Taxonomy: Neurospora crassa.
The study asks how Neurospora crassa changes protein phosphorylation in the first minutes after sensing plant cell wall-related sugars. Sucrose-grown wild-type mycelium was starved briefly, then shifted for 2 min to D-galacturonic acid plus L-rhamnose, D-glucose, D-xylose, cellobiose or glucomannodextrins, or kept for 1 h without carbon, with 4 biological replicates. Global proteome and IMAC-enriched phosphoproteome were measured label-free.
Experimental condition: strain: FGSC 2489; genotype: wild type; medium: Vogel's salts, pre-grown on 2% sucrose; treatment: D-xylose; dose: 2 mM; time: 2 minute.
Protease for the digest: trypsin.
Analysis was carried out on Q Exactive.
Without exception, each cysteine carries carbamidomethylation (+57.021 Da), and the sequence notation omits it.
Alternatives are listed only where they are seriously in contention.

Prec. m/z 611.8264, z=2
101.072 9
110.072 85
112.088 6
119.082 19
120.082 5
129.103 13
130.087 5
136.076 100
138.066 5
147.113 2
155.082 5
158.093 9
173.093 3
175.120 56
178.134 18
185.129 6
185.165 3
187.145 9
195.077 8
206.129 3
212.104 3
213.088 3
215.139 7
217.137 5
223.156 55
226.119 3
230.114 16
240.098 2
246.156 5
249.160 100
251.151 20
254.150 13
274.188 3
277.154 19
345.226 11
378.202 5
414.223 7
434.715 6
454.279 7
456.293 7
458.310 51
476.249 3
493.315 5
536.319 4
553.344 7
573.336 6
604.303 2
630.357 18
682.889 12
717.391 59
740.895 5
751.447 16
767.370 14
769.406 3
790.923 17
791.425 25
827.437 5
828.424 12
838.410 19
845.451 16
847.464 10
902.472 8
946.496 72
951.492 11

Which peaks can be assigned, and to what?
175.120: y1, 274.188: y2, 345.226: y3, 458.310: y4, 573.336: y5, 630.357: y6, 717.391: y7, 845.451: y8, 946.496: y9, 277.154: b2, 378.202: b3, 158.093: y1-17, 827.437: y8-18, 828.424: y8-17, 414.223: y8-18(2+), 249.160: a2, 185.129: int. IA, 187.145: int. IT-28, 212.104: int. TQ-18, 215.139: int. IT, 230.114: int. TQ, 101.072: imm Q, 112.088: imm R-17, 136.076: imm Y

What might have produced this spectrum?
YITQSGDIAVR, confident, 99%